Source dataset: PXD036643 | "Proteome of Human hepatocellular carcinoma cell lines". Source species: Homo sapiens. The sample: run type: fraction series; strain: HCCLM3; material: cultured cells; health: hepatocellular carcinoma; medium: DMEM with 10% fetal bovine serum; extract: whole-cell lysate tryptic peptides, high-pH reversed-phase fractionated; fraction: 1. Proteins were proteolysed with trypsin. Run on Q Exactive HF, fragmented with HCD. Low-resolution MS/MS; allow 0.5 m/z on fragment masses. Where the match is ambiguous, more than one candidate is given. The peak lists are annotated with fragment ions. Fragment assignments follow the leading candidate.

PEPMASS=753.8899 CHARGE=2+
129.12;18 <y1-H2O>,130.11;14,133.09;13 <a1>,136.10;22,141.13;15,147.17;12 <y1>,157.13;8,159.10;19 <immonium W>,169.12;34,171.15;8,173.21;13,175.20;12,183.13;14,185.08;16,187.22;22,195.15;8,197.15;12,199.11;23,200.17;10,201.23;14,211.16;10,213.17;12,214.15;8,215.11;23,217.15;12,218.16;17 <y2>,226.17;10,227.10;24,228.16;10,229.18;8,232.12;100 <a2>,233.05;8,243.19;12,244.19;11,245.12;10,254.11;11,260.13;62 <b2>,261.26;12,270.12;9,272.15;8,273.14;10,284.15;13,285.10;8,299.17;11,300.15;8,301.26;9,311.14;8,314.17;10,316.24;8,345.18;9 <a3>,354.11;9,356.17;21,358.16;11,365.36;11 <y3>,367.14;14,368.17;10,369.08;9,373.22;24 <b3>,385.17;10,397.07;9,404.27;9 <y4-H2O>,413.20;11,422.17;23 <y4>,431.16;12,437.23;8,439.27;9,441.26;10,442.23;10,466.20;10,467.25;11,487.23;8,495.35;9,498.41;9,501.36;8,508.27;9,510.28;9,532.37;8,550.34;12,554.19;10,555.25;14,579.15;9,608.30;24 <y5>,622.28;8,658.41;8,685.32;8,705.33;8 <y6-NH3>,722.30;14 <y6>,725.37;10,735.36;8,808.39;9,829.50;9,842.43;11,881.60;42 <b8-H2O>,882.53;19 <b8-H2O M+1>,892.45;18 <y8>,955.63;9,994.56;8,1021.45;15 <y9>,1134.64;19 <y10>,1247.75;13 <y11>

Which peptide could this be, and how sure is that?
C(+57.02)VILEGLNWGFAK (confidence 99%)

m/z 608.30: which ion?
The peak at m/z 608.30 belongs to y5, i.e. the last 5 residues (WGFAK), charge 1+.